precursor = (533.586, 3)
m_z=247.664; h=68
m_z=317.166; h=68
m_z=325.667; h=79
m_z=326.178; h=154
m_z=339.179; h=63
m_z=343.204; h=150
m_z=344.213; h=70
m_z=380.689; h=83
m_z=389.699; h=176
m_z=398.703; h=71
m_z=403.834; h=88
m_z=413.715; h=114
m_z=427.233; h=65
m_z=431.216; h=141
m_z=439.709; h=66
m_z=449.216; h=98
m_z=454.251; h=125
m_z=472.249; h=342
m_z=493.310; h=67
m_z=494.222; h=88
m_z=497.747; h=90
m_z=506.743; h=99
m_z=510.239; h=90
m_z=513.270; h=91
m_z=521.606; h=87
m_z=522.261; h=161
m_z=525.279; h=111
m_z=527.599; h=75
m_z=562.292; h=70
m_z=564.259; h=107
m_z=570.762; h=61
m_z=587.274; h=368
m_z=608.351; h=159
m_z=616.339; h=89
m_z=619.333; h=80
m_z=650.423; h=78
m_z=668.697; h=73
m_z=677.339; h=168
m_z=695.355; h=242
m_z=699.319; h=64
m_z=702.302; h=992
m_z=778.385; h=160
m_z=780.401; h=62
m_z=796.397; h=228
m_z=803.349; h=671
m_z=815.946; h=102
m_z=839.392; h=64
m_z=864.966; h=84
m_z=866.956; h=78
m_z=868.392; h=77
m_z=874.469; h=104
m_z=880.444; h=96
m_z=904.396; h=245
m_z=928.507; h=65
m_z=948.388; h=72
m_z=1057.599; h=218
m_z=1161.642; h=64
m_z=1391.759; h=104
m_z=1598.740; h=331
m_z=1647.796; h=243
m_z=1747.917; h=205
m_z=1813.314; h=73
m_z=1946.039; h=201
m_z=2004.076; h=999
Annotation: y3 +APR = 343.204 | y4 +E = 472.249 | y5 +D = 587.274 | y6 +D = 702.302 | y7 +T = 803.349 | y8 +T = 904.396 | b6 = 695.355 | b7 +T = 796.397 | b7++ = 398.703 | b9++ +TD = 506.743 | b10++ +D = 564.259 | y3-NH3 = 326.178 | b6-H2O = 677.339 | b6-H2O++ = 339.179 | b7-H2O = 778.385 | b7-H2O++ = 389.699 | prec = 1598.740
Possible identities:
  HRNLSSTTDDEAPR (90%)
Chemical formula: C63H103N23O26
Calculated monoisotopic mass: 1597.7445 Da
Explained intensity: 45%
Protein match: Ladinin-1 (LAD1, O00515)

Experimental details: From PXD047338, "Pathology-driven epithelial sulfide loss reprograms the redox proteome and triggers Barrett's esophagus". Sample origin: Homo sapiens. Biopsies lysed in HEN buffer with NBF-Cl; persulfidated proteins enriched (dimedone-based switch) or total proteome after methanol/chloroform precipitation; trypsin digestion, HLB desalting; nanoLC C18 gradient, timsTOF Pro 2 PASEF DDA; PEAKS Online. The protease here was trypsin. MS used: timsTOF Pro 2.